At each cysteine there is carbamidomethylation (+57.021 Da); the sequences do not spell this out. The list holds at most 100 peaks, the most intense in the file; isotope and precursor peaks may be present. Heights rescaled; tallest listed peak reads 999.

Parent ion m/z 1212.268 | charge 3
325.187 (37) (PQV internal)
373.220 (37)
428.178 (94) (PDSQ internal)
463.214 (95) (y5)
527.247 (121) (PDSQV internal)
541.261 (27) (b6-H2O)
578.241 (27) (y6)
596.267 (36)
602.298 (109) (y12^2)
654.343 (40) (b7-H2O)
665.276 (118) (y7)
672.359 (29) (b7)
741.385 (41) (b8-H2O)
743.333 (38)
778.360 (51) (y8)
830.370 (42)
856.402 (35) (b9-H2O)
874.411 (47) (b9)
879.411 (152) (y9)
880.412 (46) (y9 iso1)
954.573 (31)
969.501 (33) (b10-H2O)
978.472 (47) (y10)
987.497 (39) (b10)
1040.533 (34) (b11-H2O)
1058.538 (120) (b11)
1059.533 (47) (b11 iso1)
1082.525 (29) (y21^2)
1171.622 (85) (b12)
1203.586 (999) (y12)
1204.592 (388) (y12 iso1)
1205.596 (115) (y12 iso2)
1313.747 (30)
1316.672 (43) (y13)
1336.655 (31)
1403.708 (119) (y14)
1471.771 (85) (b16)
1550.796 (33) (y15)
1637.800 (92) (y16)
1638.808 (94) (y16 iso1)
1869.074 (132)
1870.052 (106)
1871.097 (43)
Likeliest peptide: AGDTLTLSDIAISGGVPDSQVSFSIPQVTLSDSGDGK
Match confidence: 90%
Lower-ranked matches: nothing close
Modified residues: none | Theoretical neutral mass: 3633.7897 Da | Intensity explained: 87% | Bonds covered: 17 of 36 | Protein's organism: Paracoccus denitrificans | Measured neutral mass: 3633.782 Da

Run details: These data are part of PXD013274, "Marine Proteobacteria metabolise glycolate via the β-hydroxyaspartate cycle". Sample: Paracoccus denitrificans PD1222. Conditions of this sample: strain: PD1222; material: cells; time: mid-exponential phase; extract: SDS lysate, tryptic peptides (SP3). The protease used was trypsin. MS instrument: Q Exactive.